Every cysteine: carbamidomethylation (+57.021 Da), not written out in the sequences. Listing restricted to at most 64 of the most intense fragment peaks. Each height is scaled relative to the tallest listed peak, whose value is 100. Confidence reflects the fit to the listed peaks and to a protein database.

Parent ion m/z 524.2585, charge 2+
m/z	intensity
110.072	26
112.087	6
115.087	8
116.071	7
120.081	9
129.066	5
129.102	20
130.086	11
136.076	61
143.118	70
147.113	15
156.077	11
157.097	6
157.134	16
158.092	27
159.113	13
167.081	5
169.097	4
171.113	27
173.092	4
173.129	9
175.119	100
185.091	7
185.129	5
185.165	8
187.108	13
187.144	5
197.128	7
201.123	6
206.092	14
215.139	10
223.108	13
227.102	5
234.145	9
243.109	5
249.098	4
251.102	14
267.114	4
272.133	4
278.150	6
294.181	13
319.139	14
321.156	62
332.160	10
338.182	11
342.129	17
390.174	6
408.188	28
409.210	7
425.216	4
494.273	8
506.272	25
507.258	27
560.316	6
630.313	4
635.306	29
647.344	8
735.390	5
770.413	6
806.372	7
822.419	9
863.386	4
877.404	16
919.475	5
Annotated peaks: {"120.08": "Imm-F", "129.10": "y1-H2O", "130.09": "y1-NH3", "143.12": "a2", "147.11": "y1", "171.11": "b2", "243.11": "int. AGN", "294.18": "y2", "342.13": "int. PED", "409.21": "y3", "635.31": "y5", "806.37": "y7", "877.40": "y8"}
Rank 1: AVAGNPEDFK (almost certain)
Mods: none
Explained intensity: 26%
Backbone bonds with an ion: 6 of 9
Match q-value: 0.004
Specificity: one end was not made by the enzyme
Order not shown by the fragments: A1-V2, G4-N5, P6-E7

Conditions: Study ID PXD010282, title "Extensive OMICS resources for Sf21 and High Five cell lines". Organisms in this study: Spodoptera frugiperda and Trichoplusia ni. Recorded for this sample: strain: Sf21; material: cells; extract: tryptic peptides, high pH reversed-phase prefractionated; method: MaxQuant Andromeda peak list, HCD FTMS. Digestion of the proteins employed trypsin. Where isotope peaks gave a fragment's charge, it was converted to its singly charged m/z.